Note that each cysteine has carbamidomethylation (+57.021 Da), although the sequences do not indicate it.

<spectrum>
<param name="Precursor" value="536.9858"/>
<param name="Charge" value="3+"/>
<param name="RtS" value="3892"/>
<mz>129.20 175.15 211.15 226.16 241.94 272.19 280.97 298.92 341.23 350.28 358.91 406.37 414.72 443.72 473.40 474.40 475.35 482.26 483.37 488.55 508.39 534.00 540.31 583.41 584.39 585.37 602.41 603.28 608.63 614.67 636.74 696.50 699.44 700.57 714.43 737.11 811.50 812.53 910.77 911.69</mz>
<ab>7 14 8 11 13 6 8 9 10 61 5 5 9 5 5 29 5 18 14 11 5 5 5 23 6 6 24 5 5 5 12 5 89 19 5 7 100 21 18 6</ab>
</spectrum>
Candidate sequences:
1. RIVVDLDVPQSVIR (confident, 99%)
Mods: none
Backbone bonds with an ion: 7 of 13
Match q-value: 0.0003
Precursor neutral mass: 1607.936 Da
Residues the ladder does not order: R1-D5, S11-I13
Marked peaks:
175.15 → y1
474.40 → y4
602.41 → y5
699.44 → y6
350.28 → y6^2+
583.41 → b5
696.50 → b6
811.50 → b7
406.37 → b7^2+
129.20 → a1
341.23 → a3
475.35 → y4 iso1
603.28 → y5 iso1
700.57 → y6 iso1
812.53 → b7 iso1

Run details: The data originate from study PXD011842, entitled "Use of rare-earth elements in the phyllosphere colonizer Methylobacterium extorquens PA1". The sample under study is from Methylorubrum extorquens PA1. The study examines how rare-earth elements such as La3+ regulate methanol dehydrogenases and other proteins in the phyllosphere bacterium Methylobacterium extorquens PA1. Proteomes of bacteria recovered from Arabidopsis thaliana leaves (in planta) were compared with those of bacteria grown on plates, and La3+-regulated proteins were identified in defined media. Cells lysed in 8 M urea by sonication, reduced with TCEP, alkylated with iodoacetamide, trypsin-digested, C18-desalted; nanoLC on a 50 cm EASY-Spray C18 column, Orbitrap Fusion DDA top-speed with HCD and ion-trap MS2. Experimental condition: strain: PA1; material: bacterial cells. Proteolysis was carried out with trypsin. Fragmentation was carried out by HCD, with Orbitrap Fusion as the instrument. The fragment scans are low resolution (about ±0.5 m/z).